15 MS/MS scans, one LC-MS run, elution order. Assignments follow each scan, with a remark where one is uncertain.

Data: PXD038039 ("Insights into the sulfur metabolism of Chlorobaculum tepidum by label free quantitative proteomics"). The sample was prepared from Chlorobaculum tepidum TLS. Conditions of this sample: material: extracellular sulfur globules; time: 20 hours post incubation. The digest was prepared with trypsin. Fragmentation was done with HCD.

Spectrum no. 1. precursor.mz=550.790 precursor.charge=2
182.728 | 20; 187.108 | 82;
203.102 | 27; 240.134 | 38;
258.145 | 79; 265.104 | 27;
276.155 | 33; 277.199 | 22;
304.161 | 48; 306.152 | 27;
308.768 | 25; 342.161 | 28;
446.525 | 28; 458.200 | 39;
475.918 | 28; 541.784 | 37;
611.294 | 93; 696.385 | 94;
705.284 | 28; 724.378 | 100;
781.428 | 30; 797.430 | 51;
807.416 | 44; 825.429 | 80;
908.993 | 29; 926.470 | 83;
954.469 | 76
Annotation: 276.155 (y(2)+ +EK) | 611.294 (b(5)+) | 306.152 (b(5)++) | 724.378 (b(6)+ +L) | 825.429 (b(7)+ +T) | 954.469 (b(8)+ +E) | 258.145 (y(2)-H2O+) | 926.470 (y(8)-H2O+) | 807.416 (b(7)-H2O+) | 696.385 (a(6)+) | 797.430 (a(7)+) | 541.784 (precursor-H2O++)
Call: RYYAGLTEK
Estimated probability: 0.95
Could also be: none close
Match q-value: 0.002 | Residues whose order the peaks leave open: R1-G5

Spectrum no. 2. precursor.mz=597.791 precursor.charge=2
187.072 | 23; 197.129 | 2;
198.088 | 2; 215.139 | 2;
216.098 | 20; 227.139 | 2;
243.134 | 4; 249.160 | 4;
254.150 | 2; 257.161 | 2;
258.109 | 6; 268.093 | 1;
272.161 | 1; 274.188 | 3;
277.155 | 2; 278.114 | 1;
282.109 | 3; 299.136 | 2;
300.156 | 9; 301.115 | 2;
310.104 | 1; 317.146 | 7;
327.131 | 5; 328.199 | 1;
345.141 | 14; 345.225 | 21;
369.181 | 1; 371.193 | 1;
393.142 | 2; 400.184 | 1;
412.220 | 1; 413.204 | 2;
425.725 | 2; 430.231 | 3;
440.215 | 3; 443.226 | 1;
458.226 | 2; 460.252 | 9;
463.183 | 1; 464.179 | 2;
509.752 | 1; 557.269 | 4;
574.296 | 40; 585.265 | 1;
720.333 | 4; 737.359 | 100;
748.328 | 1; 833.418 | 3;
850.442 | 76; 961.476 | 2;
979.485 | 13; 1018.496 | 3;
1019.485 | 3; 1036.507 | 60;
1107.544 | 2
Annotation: 274.188 (y(2)+ +VR) | 345.225 (y(3)+ +A) | 460.252 (y(4)+ +D) | 574.296 (y(5)+ +N) | 737.359 (y(6)+ +Y) | 369.181 (y(6)++) | 850.442 (y(7)+ +L) | 425.725 (y(7)++) | 979.485 (y(8)+ +E) | 1036.507 (y(9)+ +G) | 1107.544 (y(10)+ +A) | 216.098 (b(3)+ +SAG) | 345.141 (b(4)+ +E) | 458.226 (b(5)+ +L) | 257.161 (y(2)-NH3+) | 328.199 (y(3)-NH3+) | 443.226 (y(4)-NH3+) | 557.269 (y(5)-NH3+) | 720.333 (y(6)-NH3+) | 833.418 (y(7)-NH3+) | 961.476 (y(8)-H2O+) | 1018.496 (y(9)-H2O+) | 1019.485 (y(9)-NH3+) | 509.752 (y(9)-H2O++) | 198.088 (b(3)-H2O+) | 327.131 (b(4)-H2O+) | 440.215 (b(5)-H2O+) | 317.146 (a(4)+) | 430.231 (a(5)+) | 187.072 (GE internal) | 215.139 (EL-CO internal) | 243.134 (EL internal) | 249.160 (LY-CO internal) | 258.109 (AGE internal) | 277.155 (LY internal) | 278.114 (YN internal) | 300.156 (GEL internal) | 301.115 (NDA internal) | 371.193 (AGEL internal) | 393.142 (YND internal) | 400.184 (NDAV internal) | 464.179 (YNDA internal)
Call: SAGELYNDAVR
Estimated probability: 0.99
Could also be: none close
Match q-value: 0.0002 | Residues whose order the peaks leave open: V10-R11

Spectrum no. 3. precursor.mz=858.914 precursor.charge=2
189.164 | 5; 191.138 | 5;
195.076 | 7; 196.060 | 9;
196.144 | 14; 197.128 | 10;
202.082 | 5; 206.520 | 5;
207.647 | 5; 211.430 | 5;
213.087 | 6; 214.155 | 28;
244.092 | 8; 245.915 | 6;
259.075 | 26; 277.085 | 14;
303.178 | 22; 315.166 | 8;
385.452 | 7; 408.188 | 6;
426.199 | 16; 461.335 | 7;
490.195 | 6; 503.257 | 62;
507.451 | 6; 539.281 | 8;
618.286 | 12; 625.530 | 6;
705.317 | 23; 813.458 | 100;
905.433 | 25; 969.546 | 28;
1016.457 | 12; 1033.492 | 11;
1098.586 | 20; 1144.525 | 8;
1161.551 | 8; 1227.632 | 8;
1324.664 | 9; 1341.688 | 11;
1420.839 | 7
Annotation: 813.458 (y(8)+) | 969.546 (y(10)+ +GV) | 1098.586 (y(11)+ +E) | 1227.632 (y(12)+ +E) | 277.085 (b(2)+ +EM[Oxidation]) | 490.195 (b(4)+ +VN) | 213.087 (b(2)-CH4SO+) | 259.075 (b(2)-H2O+) | 426.199 (b(4)-CH4SO+)
Call: EM[Oxidation]VNEEGVPANTALAR
Estimated probability: 0.90
Could also be: none close
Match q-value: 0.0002 | Residues whose order the peaks leave open: E1-M2, V3-N4, G7-V8, P9-R16
Looks chimeric with: QISNLQQSISDAEQR, 2+, precursor 858.93. Ions: 303.178 (y(2)+) | 503.257 (y(4)+) | 618.286 (y(5)+) | 705.317 (y(6)+) | 905.433 (y(8)+) | 1033.492 (y(9)+) | 1161.551 (y(10)+)

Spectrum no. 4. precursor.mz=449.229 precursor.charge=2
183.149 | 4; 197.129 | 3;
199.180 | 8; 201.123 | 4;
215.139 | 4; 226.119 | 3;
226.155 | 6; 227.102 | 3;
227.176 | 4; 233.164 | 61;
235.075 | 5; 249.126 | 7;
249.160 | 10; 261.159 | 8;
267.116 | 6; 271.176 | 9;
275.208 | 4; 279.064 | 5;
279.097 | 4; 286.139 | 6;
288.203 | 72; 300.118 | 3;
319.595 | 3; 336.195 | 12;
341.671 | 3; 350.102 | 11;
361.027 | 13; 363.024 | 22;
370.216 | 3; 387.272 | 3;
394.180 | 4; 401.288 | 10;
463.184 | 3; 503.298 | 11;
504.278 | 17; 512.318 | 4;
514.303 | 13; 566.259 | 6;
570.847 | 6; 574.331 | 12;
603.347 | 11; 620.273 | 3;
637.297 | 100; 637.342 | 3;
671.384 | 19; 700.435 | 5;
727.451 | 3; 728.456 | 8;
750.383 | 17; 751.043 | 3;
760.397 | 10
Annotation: 504.278 (y(4)+) | 603.347 (y(5)+ +V) | 394.180 (b(3)+ +M[Oxidation]FV) | 267.116 (a(2)+)
Call: M[Oxidation]FVSLER
Estimated probability: 0.80
Could also be: M[Oxidation]FVSELR (0.05)
The order of two neighbouring residues is in doubt.

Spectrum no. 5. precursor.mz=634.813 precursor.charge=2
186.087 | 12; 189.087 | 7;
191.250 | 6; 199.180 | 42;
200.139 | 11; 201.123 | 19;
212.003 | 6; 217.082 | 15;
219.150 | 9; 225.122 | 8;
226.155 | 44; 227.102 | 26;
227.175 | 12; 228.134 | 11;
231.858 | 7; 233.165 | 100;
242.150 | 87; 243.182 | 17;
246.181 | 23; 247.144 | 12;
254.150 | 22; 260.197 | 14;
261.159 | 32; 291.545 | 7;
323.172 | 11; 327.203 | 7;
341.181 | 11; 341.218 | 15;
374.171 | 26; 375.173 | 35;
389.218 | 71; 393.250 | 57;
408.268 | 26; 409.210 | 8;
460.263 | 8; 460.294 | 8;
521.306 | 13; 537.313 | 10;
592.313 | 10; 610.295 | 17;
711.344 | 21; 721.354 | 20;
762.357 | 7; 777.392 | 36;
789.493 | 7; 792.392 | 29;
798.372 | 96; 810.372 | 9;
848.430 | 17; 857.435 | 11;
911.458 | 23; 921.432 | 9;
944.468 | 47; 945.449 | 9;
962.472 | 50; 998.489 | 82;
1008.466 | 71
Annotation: 260.197 (y(2)+ +LK) | 592.313 (y(5)+ +M[Oxidation]NA) | 721.354 (y(6)+ +E) | 792.392 (y(7)+ +A) | 921.432 (y(8)+ +E) | 1008.466 (y(9)+ +S) | 261.159 (b(2)+ +FL) | 857.435 (y(8)-CH4SO+) | 944.468 (y(9)-CH4SO+) | 233.165 (a(2)+)
Call: FLSEAEM[Oxidation]NALK
Estimated probability: 0.99
Could also be: none close
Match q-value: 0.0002 | Residues whose order the peaks leave open: F1-L2, M7-A9, L10-K11

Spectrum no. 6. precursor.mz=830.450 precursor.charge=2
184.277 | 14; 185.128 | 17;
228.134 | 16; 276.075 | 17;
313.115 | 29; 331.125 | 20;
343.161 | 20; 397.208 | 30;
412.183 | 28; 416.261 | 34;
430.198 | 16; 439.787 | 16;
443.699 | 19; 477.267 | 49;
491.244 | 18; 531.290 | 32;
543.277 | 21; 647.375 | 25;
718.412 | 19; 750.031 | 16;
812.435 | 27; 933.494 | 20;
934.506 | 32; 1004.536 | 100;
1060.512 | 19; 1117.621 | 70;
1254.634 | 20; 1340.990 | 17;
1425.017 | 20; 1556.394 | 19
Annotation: 477.267 (y(5)+) | 647.375 (y(7)+ +GI) | 718.412 (y(8)+ +A) | 933.494 (y(10)+ +SQ) | 1004.536 (y(11)+ +A) | 1117.621 (y(12)+ +I) | 228.134 (b(3)+ +IGG) | 343.161 (b(4)+ +D) | 543.277 (b(6)+ +TV) | 185.128 (IA internal) | 331.125 (GGDT internal)
Call: IGGDTVIASQAGISGSVK
Estimated probability: 0.90
Could also be: none close
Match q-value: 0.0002 | Residues whose order the peaks leave open: I1-G3, T5-V6, S9-Q10, G12-I13, S14-K18

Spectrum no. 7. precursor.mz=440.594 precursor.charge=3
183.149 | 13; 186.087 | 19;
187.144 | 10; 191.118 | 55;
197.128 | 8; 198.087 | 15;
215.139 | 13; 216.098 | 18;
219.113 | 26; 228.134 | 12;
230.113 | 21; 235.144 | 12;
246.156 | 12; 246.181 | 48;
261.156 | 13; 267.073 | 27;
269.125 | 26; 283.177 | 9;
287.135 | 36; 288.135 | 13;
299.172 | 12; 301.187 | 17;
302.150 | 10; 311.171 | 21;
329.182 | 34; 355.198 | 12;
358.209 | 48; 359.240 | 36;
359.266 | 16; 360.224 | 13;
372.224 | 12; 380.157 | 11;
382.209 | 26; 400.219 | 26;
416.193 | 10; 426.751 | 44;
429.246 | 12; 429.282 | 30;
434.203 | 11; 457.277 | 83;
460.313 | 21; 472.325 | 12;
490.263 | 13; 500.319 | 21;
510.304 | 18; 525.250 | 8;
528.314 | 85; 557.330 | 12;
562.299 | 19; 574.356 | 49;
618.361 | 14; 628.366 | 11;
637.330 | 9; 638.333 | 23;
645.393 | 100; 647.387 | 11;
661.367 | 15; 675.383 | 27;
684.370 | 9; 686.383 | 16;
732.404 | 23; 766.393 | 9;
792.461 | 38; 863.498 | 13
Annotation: 246.181 (y(2)+ +VK) | 359.266 (y(3)+ +I) | 460.313 (y(4)+ +T) | 574.356 (y(5)+ +N) | 645.393 (y(6)+ +A) | 792.461 (y(7)+ +F) | 863.498 (y(8)+ +A) | 358.209 (b(4)+) | 457.277 (b(5)+ +V) | 528.314 (b(6)+ +A) | 675.383 (b(7)+ +F) | 557.330 (y(5)-NH3+) | 628.366 (y(6)-NH3+) | 510.304 (b(6)-H2O+) | 429.282 (a(5)+) | 500.319 (a(6)+) | 647.387 (a(7)+) | 228.134 (GAV internal) | 230.113 (TGA internal) | 269.125 (ANT-H2O internal) | 287.135 (ANT internal) | 299.172 (GAVA internal) | 311.171 (NTI-H2O internal) | 329.182 (NTI internal) | 400.219 (ANTI internal) | 434.203 (FANT internal)
Call: KTGAVAFANTIVK
Estimated probability: 0.99
Could also be: none close
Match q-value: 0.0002 | Residues whose order the peaks leave open: K1-A4, V12-K13

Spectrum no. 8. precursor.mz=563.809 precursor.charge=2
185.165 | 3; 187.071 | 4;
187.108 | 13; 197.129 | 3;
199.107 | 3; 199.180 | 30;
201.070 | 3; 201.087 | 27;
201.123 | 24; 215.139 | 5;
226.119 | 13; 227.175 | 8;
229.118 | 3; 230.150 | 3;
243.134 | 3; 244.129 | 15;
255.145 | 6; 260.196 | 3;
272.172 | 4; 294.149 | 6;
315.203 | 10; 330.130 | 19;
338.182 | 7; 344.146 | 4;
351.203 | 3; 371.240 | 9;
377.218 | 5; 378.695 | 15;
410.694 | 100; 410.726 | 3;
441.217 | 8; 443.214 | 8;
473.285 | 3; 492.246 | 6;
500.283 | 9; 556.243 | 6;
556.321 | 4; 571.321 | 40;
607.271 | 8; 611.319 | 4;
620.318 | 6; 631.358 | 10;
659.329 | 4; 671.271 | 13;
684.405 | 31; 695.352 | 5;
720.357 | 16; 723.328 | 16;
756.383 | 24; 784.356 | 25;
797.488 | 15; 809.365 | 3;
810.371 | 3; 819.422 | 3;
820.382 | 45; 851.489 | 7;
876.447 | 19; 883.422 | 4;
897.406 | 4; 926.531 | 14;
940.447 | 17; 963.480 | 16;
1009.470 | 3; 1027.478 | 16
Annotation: 272.172 (y(2)+ +PR) | 371.240 (y(3)+ +V) | 500.283 (y(4)+ +E) | 571.321 (y(5)+ +A) | 684.405 (y(6)+ +I) | 797.488 (y(7)+ +L) | 926.531 (y(8)+ +E) | 201.087 (b(2)+ +AE) | 330.130 (b(3)+ +E) | 443.214 (b(4)+ +L) | 756.383 (b(7)+ +IAE) | 255.145 (y(2)-NH3+)
Call: AEELIAEVPR
Estimated probability: 0.99
Could also be: none close
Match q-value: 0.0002 | Residues whose order the peaks leave open: A1-E2, P9-R10
Looks chimeric with: VSGVLDDFM[Oxidation]K, 2+, precursor 563.78. Ions: 187.108 (b(2)+) | 244.129 (b(3)+) | 294.149 (y(2)+) | 441.217 (y(3)+) | 556.243 (y(4)+) | 671.271 (y(5)+) | 784.356 (y(6)+) | 883.422 (y(7)+) | 940.447 (y(8)+) | 1027.478 (y(9)+)

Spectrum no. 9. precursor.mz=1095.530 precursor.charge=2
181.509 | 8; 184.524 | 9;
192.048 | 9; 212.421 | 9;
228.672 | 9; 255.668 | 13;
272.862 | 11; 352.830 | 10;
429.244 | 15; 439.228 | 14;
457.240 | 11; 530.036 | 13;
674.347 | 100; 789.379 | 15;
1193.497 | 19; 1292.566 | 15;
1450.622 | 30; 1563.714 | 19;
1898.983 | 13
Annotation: 674.347 (y(6)+) | 789.379 (y(7)+ +D) | 1193.497 (y(11)+) | 1292.566 (y(12)+ +V) | 1450.622 (y(14)+ +SA) | 1563.714 (y(15)+ +I) | 457.240 (b(6)+) | 439.228 (b(6)-H2O+) | 429.244 (a(6)+)
Call: AGASGIAVISAVSDSDDPETATR
Estimated probability: 0.90
Could also be: none close
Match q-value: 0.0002 | Residues whose order the peaks leave open: A1-I6, A7-V8, S10-A11, S13-D16, P18-R23

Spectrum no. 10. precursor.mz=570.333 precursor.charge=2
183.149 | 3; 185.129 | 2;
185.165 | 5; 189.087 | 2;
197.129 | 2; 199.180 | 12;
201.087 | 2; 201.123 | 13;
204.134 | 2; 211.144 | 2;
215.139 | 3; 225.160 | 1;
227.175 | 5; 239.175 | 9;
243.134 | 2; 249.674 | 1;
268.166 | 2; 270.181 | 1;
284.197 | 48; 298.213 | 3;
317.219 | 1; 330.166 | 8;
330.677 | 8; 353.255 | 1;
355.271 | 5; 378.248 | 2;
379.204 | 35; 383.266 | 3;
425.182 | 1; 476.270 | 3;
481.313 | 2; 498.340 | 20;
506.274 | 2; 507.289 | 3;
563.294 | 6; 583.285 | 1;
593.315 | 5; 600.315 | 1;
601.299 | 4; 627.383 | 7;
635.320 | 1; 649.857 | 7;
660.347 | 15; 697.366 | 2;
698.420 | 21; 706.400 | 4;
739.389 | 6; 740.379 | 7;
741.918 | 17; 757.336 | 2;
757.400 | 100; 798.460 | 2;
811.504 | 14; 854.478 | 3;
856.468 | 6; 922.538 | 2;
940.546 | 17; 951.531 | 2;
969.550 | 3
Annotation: 506.274 (y(4)+) | 563.294 (y(5)+ +G) | 660.347 (y(6)+ +P) | 330.677 (y(6)++) | 757.400 (y(7)+ +P) | 379.204 (y(7)++) | 856.468 (y(8)+ +V) | 969.550 (y(9)+ +L) | 284.197 (b(3)+ +GIL) | 383.266 (b(4)+ +V) | 739.389 (y(7)-H2O+) | 740.379 (y(7)-NH3+) | 476.270 (y(9)-H2O++) | 355.271 (a(4)+) | 197.129 (VP internal) | 199.180 (IL-CO internal) | 227.175 (IL internal) | 583.285 (PPGPFS internal)
Call: GILVPPGPFSR
Estimated probability: 0.99
Could also be: none close
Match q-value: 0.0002 | Residues whose order the peaks leave open: G1-I2, P8-R11

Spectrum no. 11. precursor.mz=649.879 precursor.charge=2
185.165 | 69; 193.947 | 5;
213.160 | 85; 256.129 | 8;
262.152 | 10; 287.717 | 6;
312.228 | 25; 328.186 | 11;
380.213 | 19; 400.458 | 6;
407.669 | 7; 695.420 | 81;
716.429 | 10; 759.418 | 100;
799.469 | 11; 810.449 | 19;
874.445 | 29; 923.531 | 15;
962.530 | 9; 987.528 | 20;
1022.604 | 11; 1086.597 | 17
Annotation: 759.418 (y(7)+) | 380.213 (y(7)++) | 874.445 (y(8)+ +D) | 987.528 (y(9)+ +L) | 1086.597 (y(10)+ +V) | 213.160 (b(2)+ +VL) | 312.228 (b(3)+ +V) | 695.420 (y(7)-CH4SO+) | 810.449 (y(8)-CH4SO+) | 923.531 (y(9)-CH4SO+) | 1022.604 (y(10)-CH4SO+) | 185.165 (a(2)+) | 328.186 (VLD internal)
Call: VLVLDPGM[Oxidation]LVAR
Estimated probability: 0.90
Could also be: none close
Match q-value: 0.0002 | Residues whose order the peaks leave open: V1-L2, P6-R12

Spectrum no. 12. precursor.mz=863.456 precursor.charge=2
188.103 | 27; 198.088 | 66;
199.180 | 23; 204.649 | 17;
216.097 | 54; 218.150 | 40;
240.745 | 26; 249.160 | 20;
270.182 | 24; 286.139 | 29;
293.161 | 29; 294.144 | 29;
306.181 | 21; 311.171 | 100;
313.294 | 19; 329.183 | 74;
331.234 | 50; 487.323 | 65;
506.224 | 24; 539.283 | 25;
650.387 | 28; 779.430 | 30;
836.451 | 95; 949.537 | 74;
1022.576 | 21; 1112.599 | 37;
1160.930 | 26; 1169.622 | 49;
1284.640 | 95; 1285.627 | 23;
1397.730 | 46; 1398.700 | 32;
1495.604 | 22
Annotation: 218.150 (y(2)+ +AK) | 331.234 (y(3)+ +L) | 487.323 (y(5)+ +GV) | 650.387 (y(6)+ +Y) | 779.430 (y(7)+ +E) | 836.451 (y(8)+ +G) | 949.537 (y(9)+ +L) | 1112.599 (y(10)+ +Y) | 1169.622 (y(11)+ +G) | 1284.640 (y(12)+ +D) | 1397.730 (y(13)+ +I) | 216.097 (b(2)+ +QS) | 329.183 (b(3)+ +I) | 198.088 (b(2)-H2O+) | 311.171 (b(3)-H2O+) | 539.283 (b(5)-H2O+) | 188.103 (a(2)+) | 270.182 (GVL internal) | 286.139 (IDG internal)
Call: QSIIDGYLGEYGVLAK
Estimated probability: 0.99
Could also be: none close
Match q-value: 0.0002 | Residues whose order the peaks leave open: Q1-S2, G12-V13, A15-K16

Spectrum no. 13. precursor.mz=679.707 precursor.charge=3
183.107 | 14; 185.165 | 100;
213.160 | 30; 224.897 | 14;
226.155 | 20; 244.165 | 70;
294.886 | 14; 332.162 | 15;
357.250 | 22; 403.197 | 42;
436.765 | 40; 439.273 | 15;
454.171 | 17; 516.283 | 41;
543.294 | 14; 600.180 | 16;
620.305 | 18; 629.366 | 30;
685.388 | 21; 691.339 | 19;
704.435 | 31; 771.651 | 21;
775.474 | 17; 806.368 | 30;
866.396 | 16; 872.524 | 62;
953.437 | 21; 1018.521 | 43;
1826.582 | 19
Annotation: 244.165 (y(2)+ +PK) | 357.250 (y(3)+ +L) | 704.435 (y(6)+ +YAI) | 775.474 (y(7)+ +A) | 872.524 (y(8)+ +P) | 436.765 (y(8)++) | 213.160 (b(2)+ +VI) | 685.388 (b(7)+) | 1018.521 (b(10)+ +FAD) | 226.155 (y(2)-H2O+) | 185.165 (a(2)+) | 332.162 (PAY internal) | 403.197 (PAYA internal) | 516.283 (PAYAI internal) | 629.366 (PAYAIL internal)
Call: VISGAKEFADFPAYAILPK
Estimated probability: 0.90
Could also be: none close
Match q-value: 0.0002 | Residues whose order the peaks leave open: V1-I2, S3-E7, F8-D10, Y14-I16, P18-K19

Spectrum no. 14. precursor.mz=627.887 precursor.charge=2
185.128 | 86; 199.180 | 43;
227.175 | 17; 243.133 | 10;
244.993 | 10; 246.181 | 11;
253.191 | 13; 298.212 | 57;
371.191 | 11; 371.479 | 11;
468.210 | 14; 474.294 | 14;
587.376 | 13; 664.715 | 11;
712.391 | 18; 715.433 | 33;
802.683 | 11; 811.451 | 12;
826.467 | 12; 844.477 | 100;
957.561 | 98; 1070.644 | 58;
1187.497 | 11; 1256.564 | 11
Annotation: 246.181 (y(2)+ +VK) | 474.294 (y(4)+ +DL) | 587.376 (y(5)+ +L) | 715.433 (y(6)+ +Q) | 844.477 (y(7)+ +E) | 957.561 (y(8)+ +L) | 1070.644 (y(9)+ +L) | 185.128 (b(2)+ +AL) | 298.212 (b(3)+ +L) | 826.467 (y(7)-H2O+) | 199.180 (LL-CO internal) | 227.175 (LL internal) | 243.133 (LE internal) | 371.191 (LEQ internal)
Call: ALLLEQLDLVK
Estimated probability: 0.99
Could also be: none close
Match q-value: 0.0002 | Residues whose order the peaks leave open: A1-L2, D8-L9, V10-K11

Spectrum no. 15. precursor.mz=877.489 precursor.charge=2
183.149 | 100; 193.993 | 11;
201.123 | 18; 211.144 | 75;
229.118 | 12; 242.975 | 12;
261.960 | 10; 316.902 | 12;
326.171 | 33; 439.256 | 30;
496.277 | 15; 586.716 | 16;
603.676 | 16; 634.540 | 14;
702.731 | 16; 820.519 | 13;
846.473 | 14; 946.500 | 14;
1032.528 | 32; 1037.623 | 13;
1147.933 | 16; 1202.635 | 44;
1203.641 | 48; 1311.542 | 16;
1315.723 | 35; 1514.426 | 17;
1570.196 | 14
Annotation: 1032.528 (y(10)+) | 1202.635 (y(12)+ +GL) | 1315.723 (y(13)+ +L) | 229.118 (b(2)+ +DI) | 326.171 (b(3)+ +P) | 439.256 (b(4)+ +I) | 201.123 (a(2)+) | 1203.641 (y(12)+ isotope)
Call: DIPILGLSGNLDNATLK
Estimated probability: 0.90
Could also be: none close
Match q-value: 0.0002 | Residues whose order the peaks leave open: D1-I2, G6-L7, S8-K17